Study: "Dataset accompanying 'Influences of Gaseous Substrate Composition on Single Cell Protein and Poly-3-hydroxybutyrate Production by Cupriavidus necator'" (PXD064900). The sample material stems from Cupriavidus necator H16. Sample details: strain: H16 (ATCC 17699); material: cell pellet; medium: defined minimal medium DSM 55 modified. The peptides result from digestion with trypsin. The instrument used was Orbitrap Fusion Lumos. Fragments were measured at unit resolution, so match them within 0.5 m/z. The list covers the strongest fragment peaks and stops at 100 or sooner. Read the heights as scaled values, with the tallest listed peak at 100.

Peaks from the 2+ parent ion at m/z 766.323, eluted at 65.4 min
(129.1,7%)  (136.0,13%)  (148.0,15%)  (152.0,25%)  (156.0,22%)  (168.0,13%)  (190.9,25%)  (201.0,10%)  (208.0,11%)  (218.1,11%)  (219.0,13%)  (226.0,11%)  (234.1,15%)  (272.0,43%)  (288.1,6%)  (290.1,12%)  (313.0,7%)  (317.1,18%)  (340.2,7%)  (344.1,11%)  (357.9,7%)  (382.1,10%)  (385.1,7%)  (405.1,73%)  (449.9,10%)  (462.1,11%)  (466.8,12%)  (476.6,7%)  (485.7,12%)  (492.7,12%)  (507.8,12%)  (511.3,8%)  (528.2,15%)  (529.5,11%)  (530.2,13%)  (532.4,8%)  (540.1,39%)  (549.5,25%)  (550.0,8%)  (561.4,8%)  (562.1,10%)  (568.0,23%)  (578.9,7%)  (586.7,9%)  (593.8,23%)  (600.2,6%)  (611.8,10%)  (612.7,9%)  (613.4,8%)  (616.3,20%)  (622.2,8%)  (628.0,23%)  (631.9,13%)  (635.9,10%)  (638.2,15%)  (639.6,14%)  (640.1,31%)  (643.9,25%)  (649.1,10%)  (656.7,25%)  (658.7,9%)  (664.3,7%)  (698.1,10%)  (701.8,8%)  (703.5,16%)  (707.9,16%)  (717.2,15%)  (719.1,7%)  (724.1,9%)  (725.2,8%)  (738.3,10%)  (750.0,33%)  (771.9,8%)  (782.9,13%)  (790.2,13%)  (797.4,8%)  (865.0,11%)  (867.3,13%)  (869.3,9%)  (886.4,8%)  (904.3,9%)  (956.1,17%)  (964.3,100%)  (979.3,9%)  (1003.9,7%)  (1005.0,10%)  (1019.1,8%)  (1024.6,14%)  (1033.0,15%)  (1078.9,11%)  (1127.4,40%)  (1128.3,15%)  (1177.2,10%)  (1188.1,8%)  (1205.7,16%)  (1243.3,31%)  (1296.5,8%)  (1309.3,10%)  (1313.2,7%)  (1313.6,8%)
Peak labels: immonium Y 136.0 | a2 190.9 | b2-H2O 201.0 | b2 219.0 | b3-H2O 272.0 | b3 290.1 | y3-NH3 357.9 | b4 405.1 | a5 540.1 | b5-H2O 550.0 | b5 568.0 | y6 738.3 | y7 867.3 | y8 964.3 | y9 1127.4 | y9 M+1 1128.3 | y11-NH3 1296.5 | y11 1313.6
Interpretation: M[Oxidation]AADYPEYAEEAR, probability 99%
Mods: oxidation on M1; Calculated mass: 1530.6297 Da; Share of listed intensity explained: 31%; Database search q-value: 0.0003; Neutral mass: 1530.631 Da; Residues the ladder does not order: M1-A2, Y8-R13